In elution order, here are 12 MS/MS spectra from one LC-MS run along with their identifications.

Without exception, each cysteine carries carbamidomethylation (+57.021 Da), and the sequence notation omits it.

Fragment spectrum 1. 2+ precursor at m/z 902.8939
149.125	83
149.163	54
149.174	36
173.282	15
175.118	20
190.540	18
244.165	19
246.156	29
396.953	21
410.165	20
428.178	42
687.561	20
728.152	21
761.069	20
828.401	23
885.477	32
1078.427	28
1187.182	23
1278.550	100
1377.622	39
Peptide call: SPNEVSLEQESEDDAR
Estimated probability: 90%
Elemental formula: C71H113N21O34; Intensity explained: 42%; Species: Homo sapiens
Peak identities: 175.118: y1; 246.156: y2; 1078.427: y9; 1278.550: y11; 1377.622: y12; 428.178: b4; 410.165: b4-H2O

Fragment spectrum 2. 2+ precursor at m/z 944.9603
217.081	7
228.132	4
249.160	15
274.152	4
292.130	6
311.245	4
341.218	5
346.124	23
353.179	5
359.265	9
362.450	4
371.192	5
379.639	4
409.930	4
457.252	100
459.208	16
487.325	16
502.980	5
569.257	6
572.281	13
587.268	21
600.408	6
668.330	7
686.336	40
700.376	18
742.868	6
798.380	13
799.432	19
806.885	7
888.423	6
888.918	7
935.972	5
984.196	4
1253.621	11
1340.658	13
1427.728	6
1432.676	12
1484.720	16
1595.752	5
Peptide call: IYQGSSGSYFVKDPQGR
Estimated probability: 99%
Elemental formula: C84H125N23O27; Intensity explained: 57%; Species: Homo sapiens
Peak identities: 457.252: y4; 572.281: y5; 700.376: y6; 799.432: y7; 1253.621: y11; 1340.658: y12; 1484.720: y14; 742.868: y14++; 806.885: y15++; 888.423: y16++; 1432.676: b13; 1595.752: y15-NH3; 798.380: y15-NH3++; 249.160: a2; 935.972: parent-H2O++; 292.130: int(YQ); 888.918: y16++ M+1

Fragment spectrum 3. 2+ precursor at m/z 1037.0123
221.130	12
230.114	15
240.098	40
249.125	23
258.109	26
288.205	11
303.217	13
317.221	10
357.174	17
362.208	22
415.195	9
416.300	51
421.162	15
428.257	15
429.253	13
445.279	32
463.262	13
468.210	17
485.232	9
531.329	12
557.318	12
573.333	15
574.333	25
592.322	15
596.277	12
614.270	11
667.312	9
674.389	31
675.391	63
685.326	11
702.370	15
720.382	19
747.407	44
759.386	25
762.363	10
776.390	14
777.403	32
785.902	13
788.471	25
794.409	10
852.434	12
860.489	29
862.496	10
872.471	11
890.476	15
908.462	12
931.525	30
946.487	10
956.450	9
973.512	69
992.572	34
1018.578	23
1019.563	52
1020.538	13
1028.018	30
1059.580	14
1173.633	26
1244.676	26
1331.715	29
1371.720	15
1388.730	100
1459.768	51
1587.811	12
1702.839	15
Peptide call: EQLDQAGSANQALSEDIRK
Estimated probability: 99%
Elemental formula: C84H141N27O34; Intensity explained: 47%; Species: Homo sapiens
Peak identities: 303.217: y2; 416.300: y3; 531.329: y4; 747.407: y6; 860.489: y7; 931.525: y8; 1059.580: y9; 1173.633: y10; 1244.676: y11; 1331.715: y12; 1388.730: y13; 1459.768: y14; 1587.811: y15; 794.409: y15++; 1702.839: y16; 908.462: y17++; 258.109: b2; 614.270: b5; 685.326: b6; 1371.720: y13-NH3; 785.902: y15-NH3++; 240.098: b2-H2O; 468.210: b4-H2O; 596.277: b5-H2O; 667.312: b6-H2O; 230.114: a2; 1028.018: parent-H2O++

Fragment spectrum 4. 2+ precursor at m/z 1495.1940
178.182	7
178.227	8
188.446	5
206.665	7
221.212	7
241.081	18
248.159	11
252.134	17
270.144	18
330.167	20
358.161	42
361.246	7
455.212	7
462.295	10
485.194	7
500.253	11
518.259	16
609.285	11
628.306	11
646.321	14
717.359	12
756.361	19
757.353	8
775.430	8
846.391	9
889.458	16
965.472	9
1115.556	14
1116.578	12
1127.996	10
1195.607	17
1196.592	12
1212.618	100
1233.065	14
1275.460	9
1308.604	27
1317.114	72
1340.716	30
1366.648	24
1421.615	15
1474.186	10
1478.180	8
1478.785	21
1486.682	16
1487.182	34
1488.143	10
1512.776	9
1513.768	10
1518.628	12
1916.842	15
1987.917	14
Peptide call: (ac)-TDVPATFTQAECNGDKPPENGQQTITK
Estimated probability: 90%
Elemental formula: C125H197N35O48S; Intensity explained: 56%; Species: Homo sapiens
Peak identities: 248.159: y2; 361.246: y3; 462.295: y4; 775.430: y7; 889.458: y8; 1115.556: y10; 1212.618: y11; 1340.716: y12; 1512.776: y14; 358.161: b3; 455.212: b4; 1195.607: y11-NH3; 241.081: b2-H2O; 609.285: b6-H2O; 756.361: b7-H2O; 1127.996: b21-NH3++; 330.167: a3; 1486.682: parent-NH3++; 252.134: int(PAT-H2O); 270.144: int(PAT); 518.259: int(PATFT); 646.321: int(PATFTQ); 1487.182: parent-NH3++ M+1; 1513.768: y14 M+1

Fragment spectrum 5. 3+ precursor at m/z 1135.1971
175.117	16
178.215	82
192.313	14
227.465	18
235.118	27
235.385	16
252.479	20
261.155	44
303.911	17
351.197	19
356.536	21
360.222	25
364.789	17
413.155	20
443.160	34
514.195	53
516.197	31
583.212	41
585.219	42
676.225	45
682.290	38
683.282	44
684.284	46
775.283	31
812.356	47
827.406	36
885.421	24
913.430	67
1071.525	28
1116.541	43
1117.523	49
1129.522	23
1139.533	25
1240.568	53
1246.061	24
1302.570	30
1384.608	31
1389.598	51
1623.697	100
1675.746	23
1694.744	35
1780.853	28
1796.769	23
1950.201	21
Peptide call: DSERAPASVPETPTAVTAPHSSSWDTYYQPR
Estimated probability: 90%
Elemental formula: C148H219N41O52; Intensity explained: 38%; Species: Homo sapiens
Peak identities: 175.117: y1; 827.406: y6; 1302.570: y10; 1389.598: y11; 1623.697: y13; 812.356: y13++; 1694.744: y14; 1246.061: y22++; 913.430: b9; 1139.533: b11; 1240.568: b12; 1780.853: b18; 1129.522: parent-NH3+++; 682.290: int(PHSSSW)

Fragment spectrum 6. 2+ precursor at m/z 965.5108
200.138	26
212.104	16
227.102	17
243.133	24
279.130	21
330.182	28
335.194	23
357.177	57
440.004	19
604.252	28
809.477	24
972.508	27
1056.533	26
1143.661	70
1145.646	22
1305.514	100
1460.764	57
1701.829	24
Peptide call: LENIGMEPLEKLEVTSK
Estimated probability: 90%
Elemental formula: C84H144N20O29S; Intensity explained: 38%; Species: Homo sapiens
Peak identities: 335.194: y3; 1143.661: y10; 1460.764: y13; 243.133: b2; 357.177: b3

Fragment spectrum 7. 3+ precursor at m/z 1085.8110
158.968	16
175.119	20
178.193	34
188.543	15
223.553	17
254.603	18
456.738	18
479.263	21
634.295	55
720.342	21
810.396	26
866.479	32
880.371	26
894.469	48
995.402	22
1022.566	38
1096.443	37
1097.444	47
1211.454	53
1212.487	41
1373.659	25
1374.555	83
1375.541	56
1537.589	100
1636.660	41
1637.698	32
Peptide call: GTKEDLHLPSTNYYVYYDTDMDQAMER
Estimated probability: 90%
Elemental formula: C141H207N35O50S2; Intensity explained: 67%; Species: Homo sapiens
Peak identities: 175.119: y1; 634.295: y5; 880.371: y7; 995.402: y8; 1096.443: y9; 1211.454: y10; 1374.555: y11; 1537.589: y12; 1636.660: y13; 894.469: b8; 810.396: b14++; 720.342: b13-NH3++; 866.479: a8; 479.263: int(DLHL); 1097.444: y9 M+1

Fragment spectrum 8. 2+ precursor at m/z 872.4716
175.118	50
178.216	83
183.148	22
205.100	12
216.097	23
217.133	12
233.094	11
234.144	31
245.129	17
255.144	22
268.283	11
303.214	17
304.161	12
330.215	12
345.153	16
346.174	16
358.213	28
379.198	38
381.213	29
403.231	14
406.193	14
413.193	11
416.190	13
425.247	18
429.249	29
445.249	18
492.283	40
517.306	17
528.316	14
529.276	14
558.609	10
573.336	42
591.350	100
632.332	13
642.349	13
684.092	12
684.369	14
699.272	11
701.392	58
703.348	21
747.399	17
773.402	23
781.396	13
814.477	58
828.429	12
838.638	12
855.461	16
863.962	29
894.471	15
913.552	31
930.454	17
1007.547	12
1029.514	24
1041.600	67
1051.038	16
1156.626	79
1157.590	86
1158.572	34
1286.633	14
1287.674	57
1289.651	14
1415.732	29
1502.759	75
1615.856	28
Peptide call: KLSQMDQVIQGLVER
Estimated probability: 99%
Elemental formula: C74H130N22O24S; Intensity explained: 39%; Species: Homo sapiens
Peak identities: 175.118: y1; 304.161: y2; 403.231: y3; 573.336: y5; 701.392: y6; 814.477: y7; 913.552: y8; 1041.600: y9; 1156.626: y10; 1287.674: y11; 1415.732: y12; 1502.759: y13; 1615.856: y14; 703.348: b6; 930.454: b8; 684.369: y6-NH3; 863.962: parent-NH3++

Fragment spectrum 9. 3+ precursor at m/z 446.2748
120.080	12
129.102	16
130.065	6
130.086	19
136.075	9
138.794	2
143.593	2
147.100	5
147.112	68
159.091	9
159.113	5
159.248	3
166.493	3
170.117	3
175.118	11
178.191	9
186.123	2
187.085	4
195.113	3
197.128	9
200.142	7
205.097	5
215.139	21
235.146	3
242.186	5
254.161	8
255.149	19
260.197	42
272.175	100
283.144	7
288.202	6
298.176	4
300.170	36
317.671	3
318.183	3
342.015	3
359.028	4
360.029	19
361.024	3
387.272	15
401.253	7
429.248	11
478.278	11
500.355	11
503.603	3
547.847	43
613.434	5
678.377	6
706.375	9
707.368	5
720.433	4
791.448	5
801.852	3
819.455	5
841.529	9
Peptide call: ELPRPMLLVLR
Estimated probability: 99%
Elemental formula: C61H109N17O14S; Intensity explained: 22%; Species: Homo sapiens
Peak identities: 175.118: y1; 288.202: y2; 387.272: y3; 500.355: y4; 613.434: y5; 841.529: y7; 547.847: y9++; 478.278: b4-H2O; 706.375: b6-H2O; 819.455: b7-H2O; 215.139: a2

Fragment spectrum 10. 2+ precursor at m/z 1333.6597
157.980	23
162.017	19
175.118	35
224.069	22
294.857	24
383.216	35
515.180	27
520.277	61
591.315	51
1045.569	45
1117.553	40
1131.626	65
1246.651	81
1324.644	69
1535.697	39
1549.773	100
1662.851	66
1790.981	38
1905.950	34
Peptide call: GMSVSDLADKLSTDDLNSLIAHAHR
Estimated probability: 90%
Elemental formula: C111H184N34O40S; Intensity explained: 87%; Species: Homo sapiens
Peak identities: 175.118: y1; 383.216: y3; 520.277: y4; 591.315: y5; 1131.626: y10; 1246.651: y11; 1549.773: y14; 1662.851: y15; 1790.981: y16; 1905.950: y17; 1045.569: y19++; 1117.553: b11; 1535.697: b15; 1324.644: parent-H2O++

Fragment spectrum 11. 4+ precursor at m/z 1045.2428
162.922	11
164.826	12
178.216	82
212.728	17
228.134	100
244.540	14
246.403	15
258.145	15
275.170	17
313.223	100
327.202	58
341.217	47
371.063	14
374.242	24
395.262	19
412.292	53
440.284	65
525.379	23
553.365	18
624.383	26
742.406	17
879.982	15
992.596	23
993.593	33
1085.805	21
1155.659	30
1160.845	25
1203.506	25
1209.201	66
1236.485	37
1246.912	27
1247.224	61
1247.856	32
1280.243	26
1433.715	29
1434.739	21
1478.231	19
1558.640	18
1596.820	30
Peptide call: LGGIVLPNDGQCHLENNMYTMSHYYDYPSIAHLVQK
Estimated probability: 90%
Elemental formula: C185H277N49O56S3; Intensity explained: 58%; Species: Homo sapiens
Peak identities: 275.170: y2; 374.242: y3; 624.383: y5; 992.596: y9; 1155.659: y10; 1433.715: y12; 1596.820: y13; 1209.201: y30+++; 1246.912: y31+++; 228.134: b3; 341.217: b4; 440.284: b5; 553.365: b6; 258.145: y2-NH3; 313.223: a4; 412.292: a5; 525.379: a6; 327.202: int(GGIV)

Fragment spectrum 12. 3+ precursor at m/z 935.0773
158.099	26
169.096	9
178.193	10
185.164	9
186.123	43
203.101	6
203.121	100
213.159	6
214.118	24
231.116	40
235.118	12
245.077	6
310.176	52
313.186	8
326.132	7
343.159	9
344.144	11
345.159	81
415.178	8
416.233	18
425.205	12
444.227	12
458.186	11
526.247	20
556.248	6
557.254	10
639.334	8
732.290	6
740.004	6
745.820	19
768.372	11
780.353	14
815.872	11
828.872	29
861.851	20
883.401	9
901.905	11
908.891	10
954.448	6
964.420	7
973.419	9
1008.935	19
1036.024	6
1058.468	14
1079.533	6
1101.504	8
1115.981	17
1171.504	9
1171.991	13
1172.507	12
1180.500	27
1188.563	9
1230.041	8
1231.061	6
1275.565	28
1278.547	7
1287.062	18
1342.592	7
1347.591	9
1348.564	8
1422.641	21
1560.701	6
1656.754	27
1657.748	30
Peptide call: MVNVEDVAECPHFSSFADELTDYK
Estimated probability: 99%
Elemental formula: C122H179N29O43S2; Intensity explained: 80%; Species: Homo sapiens
Peak identities: 310.176: y2; 425.205: y3; 526.247: y4; 639.334: y5; 768.372: y6; 883.401: y7; 954.448: y8; 1101.504: y9; 1275.565: y11; 1422.641: y12; 780.353: y13++; 1656.754: y14; 828.872: y14++; 908.891: y15++; 973.419: y16++; 1008.935: y17++; 1058.468: y18++; 1115.981: y19++; 1180.500: y20++; 1230.041: y21++; 1287.062: y22++; 231.116: b2; 345.159: b3; 444.227: b4; 1171.504: y10-NH3; 964.420: y16-H2O++; 1171.991: y20-NH3++; 1278.547: y22-NH3++; 556.248: b5-NH3; 203.121: a2; 416.233: a4; 186.123: int(VN-CO); 214.118: int(VN); 235.118: int(PH); 245.077: int(ED); 313.186: int(VNV); 326.132: int(VED-H2O); 343.159: int(NVE); 344.144: int(VED); 415.178: int(EDVA); 458.186: int(NVED); 1172.507: y10-NH3 M+1; 1657.748: y14 M+1

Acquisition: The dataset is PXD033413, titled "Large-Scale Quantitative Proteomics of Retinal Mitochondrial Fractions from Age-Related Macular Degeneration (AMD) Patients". Material from Homo sapiens was analysed. Recorded for this sample: material: retinal pigment epithelium, organelle-enriched fraction; clinical group: early AMD (Minnesota Grading System stage 2). The protease here was trypsin. Source instrument: Orbitrap Fusion Lumos.